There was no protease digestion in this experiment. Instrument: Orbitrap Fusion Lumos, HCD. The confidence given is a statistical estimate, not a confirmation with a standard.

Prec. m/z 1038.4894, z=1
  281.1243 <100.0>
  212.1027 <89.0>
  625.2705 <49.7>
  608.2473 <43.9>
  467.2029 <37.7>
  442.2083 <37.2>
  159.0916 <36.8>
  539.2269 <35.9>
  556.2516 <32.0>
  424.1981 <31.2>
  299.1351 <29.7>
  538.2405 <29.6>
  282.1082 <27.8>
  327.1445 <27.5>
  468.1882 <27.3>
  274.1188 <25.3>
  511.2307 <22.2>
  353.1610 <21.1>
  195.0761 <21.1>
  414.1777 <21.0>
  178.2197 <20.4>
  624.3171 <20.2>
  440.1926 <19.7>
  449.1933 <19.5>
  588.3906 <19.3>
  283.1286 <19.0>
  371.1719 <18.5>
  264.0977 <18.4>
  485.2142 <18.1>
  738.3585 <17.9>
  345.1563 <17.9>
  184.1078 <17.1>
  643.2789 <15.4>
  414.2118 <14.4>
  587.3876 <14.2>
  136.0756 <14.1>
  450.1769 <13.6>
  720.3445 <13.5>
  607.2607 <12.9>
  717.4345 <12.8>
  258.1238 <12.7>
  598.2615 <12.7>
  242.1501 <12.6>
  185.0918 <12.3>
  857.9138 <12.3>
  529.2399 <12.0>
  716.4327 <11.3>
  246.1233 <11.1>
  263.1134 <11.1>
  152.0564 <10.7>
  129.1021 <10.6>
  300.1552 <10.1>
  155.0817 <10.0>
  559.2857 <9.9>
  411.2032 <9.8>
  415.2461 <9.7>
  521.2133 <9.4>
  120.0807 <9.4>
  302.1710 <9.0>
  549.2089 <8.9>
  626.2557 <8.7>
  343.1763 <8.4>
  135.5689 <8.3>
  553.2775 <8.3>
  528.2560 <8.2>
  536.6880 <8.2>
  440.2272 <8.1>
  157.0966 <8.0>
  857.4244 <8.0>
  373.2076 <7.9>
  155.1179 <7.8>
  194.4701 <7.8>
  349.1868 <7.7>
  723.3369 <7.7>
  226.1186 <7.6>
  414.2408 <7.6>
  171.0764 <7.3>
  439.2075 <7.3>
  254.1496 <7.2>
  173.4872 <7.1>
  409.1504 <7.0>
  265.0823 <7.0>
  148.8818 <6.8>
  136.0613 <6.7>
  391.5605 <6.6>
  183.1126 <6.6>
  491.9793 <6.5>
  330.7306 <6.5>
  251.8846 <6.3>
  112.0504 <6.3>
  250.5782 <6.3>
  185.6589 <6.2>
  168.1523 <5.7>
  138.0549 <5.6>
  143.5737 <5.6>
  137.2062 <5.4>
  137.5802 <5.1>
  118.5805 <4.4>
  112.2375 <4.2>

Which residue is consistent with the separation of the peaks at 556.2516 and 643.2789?
For a gap of 87.0273, the match is serine (S), with residue mass 87.0320.

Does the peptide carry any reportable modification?
No, there is none to report.

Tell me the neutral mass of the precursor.
1037.482 Da, the result of (m/z minus 1.00728) times 1.

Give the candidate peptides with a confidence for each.
NPSWASITY
Match probability: 99%

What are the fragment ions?
136.0756 [immonium Y]; 159.0916 [immonium W]; 184.1078 [a2]; 212.1027 [b2]; 283.1286 [y2]; 299.1351 [b3]; 302.1710 [int(SIT)]; 327.1445 [int(SWA-18)]; 345.1563 [int(SWA)]; 353.1610 [int(PSW-18)]; 371.1719 [int(PSW)]; 373.2076 [int(ASIT)]; 442.2083 [int(PSWA)]; 467.2029 [b4-18]; 468.1882 [b4-17]; 485.2142 [b4]; 528.2560 [a5]; 529.2399 [int(PSWAS)]; 538.2405 [b5-18]; 539.2269 [b5-17]; 556.2516 [b5]; 625.2705 [b6-18]; 626.2557 [b6-17]; 643.2789 [b6]; 738.3585 [b7-18]

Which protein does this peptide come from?
ADP-ribosylation factor GTPase-activating protein 2 (ARFGAP2, Q8N6H7), residues 33 to 41; number of other genes with the same peptide: 1.

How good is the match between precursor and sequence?
A theoretical m/z of 1038.4891 puts the error at +0.3 ppm.